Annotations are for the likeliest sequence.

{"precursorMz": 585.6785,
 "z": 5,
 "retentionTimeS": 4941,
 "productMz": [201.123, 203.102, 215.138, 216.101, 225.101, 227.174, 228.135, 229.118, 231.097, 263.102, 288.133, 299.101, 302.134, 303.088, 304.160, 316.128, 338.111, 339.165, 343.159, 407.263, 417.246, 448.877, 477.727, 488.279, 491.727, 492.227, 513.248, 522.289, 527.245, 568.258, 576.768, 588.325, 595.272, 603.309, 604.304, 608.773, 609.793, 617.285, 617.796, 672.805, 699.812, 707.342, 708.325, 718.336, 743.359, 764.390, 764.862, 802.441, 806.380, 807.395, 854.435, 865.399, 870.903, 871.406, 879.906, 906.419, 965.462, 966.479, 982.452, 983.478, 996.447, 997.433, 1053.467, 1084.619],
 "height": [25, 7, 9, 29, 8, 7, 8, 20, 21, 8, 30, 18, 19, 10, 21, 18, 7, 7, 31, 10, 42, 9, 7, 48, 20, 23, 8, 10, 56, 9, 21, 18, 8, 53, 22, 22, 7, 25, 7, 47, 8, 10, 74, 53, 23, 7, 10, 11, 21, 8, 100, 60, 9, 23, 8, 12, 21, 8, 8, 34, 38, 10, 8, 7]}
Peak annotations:
304.160 → y2
417.246 → y3
488.279 → y4
603.309 → y5
718.336 → y6
865.399 → y7
996.447 → y8
229.118 → b2
982.452 → b9
491.727 → b9^2
1053.467 → b10
527.245 → b10^2
608.773 → b11^2
672.805 → b12^2
448.877 → b12^3
708.325 → b13^2
764.862 → b14^2
879.906 → b16^2
203.102 → b4-H2O^2
699.812 → b13-NH3^2
806.380 → b15-H2O^2
870.903 → b16-H2O^2
871.406 → b16-NH3^2
906.419 → b17-H2O^2
201.123 → a2
215.138 → internal LT
228.135 → internal GVA
231.097 → internal TE
263.102 → internal FD
302.134 → internal TEA
492.227 → b9^2 13C
Top hit: IDHGHHEGVAYQALTEAVMFDDAIER 0.99
Molecular formula: C127H190N36O42S | Mass error: +0.1 ppm | Neutral mass: 2923.356 Da

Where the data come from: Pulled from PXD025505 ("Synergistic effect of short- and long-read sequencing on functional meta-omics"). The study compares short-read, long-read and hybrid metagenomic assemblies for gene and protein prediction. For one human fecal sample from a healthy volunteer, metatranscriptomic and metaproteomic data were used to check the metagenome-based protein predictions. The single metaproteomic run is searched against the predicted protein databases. Sample details: organism: human gut metagenome; material: feces; clinical group: healthy; extract: protein fraction from sequential DNA/RNA/protein extraction, in-gel tryptic digest. Protein digestion was performed with trypsin. Mass spectrometer used: Q Exactive HF.